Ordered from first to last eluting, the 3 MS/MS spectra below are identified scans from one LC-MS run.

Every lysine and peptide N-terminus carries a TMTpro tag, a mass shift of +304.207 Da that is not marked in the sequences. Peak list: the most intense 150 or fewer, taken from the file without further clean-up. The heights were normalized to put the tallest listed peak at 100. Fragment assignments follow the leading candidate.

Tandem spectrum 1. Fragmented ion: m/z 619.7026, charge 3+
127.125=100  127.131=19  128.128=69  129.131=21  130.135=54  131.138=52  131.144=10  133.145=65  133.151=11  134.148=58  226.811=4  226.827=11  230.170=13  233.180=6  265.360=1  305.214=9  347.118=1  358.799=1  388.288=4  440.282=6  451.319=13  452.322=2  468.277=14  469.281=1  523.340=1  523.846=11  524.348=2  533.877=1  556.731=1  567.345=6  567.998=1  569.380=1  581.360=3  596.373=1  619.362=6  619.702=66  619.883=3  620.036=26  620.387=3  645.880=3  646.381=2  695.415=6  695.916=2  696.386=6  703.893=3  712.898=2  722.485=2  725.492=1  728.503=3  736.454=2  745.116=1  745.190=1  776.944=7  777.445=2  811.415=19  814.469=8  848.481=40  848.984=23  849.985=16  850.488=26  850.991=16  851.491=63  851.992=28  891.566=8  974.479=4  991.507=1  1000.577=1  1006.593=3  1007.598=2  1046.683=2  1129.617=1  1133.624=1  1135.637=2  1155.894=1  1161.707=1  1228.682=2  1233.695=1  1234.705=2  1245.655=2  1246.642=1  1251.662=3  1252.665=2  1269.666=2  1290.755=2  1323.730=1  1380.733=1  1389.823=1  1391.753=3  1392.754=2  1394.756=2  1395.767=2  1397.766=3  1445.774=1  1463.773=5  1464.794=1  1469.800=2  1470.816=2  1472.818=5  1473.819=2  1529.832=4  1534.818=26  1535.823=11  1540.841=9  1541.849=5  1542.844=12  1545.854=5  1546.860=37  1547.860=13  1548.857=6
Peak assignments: 127.125 tag reporter, 127.131 tag reporter, 128.128 tag reporter, 129.131 tag reporter, 130.135 tag reporter, 131.138 tag reporter, 131.144 tag reporter, 133.145 tag reporter, 133.151 tag reporter, 134.148 tag reporter, 305.214 cleaved tag, 440.282 a1, 451.319 y1, 452.322 y1 iso1, 468.277 b1, 469.281 b1 iso1, 523.846 y3^2, 524.348 y3^2 iso1, 567.345 b2, 581.360 y4^2, 619.702 precursor^3, 620.036 precursor^3 iso1, 645.880 y5^2, 646.381 y5^2 iso1, 695.415 y6^2, 695.916 y6^2 iso1, 696.386 b3, 703.893 b6^2, 811.415 b4, 974.479 b5, 1046.683 y3, 1161.707 y4, 1290.755 y5, 1389.823 y6
Sequences that fit:
1. YVEDYKK, probability 99%
Modifications: only the fixed ones
Theoretical neutral mass: 1856.0865 Da
Intensity explained: 57%
Measured neutral mass: 1856.086 Da

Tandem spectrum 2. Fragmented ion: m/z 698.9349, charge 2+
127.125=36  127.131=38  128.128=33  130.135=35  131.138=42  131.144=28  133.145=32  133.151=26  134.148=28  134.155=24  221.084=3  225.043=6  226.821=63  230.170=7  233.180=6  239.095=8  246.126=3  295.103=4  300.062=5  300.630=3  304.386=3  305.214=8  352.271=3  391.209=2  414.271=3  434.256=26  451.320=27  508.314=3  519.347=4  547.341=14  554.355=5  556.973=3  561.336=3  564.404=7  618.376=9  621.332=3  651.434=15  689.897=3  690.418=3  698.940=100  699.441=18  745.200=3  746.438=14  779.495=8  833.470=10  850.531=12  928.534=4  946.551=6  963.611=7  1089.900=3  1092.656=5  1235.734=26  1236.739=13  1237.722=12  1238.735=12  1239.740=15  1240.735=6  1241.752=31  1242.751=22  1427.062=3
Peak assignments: 127.125 tag reporter, 127.131 tag reporter, 128.128 tag reporter, 130.135 tag reporter, 131.138 tag reporter, 131.144 tag reporter, 133.145 tag reporter, 133.151 tag reporter, 134.148 tag reporter, 134.155 tag reporter, 305.214 cleaved tag, 434.256 b1, 451.320 y1, 519.347 a2, 547.341 b2, 564.404 y2, 618.376 b3, 651.434 y3, 690.418 precursor-17^2, 698.940 precursor^2, 699.441 precursor^2 iso1, 746.438 b4, 779.495 y4, 833.470 b5, 850.531 y5, 928.534 b6-18, 946.551 b6, 963.611 y6
Sequences that fit:
1. ELAQSIK, probability 95%
Modifications: only the fixed ones
Theoretical neutral mass: 1395.8583 Da
Intensity explained: 68%
Measured neutral mass: 1395.855 Da

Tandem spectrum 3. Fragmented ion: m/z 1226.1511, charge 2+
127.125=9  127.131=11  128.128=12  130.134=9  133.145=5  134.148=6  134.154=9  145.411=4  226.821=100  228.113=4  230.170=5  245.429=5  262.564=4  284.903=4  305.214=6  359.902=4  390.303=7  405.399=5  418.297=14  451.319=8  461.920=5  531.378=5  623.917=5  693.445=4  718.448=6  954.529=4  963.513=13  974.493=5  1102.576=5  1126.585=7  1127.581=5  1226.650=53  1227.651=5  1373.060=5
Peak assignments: 127.125 tag reporter, 127.131 tag reporter, 128.128 tag reporter, 130.134 tag reporter, 133.145 tag reporter, 134.148 tag reporter, 134.154 tag reporter, 305.214 cleaved tag, 390.303 a1, 418.297 b1, 451.319 y1, 531.378 b2, 693.445 y3, 963.513 b6, 1126.585 b7, 1127.581 b7 iso1
Sequences that fit:
1. LLGEMDYVTGNSSSELK, probability 90%
Modifications: only the fixed ones
Theoretical neutral mass: 2450.2860 Da
Intensity explained: 36%
Measured neutral mass: 2450.288 Da

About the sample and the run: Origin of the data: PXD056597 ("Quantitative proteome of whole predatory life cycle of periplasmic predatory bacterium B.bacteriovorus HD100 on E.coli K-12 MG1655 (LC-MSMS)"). The biological source of the sample is Bdellovibrio bacteriovorus HD100. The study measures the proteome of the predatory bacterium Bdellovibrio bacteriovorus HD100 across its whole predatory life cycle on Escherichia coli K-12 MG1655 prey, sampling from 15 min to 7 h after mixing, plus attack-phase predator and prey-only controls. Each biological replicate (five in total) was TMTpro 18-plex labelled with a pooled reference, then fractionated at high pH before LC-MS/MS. Sample conditions: strain: HD100 and K-12 MG1655; material: cell pellet; genotype: wild type; medium: Ca/HEPES buffer. Digest: trypsin. Mass spectrometer: Orbitrap Fusion Lumos.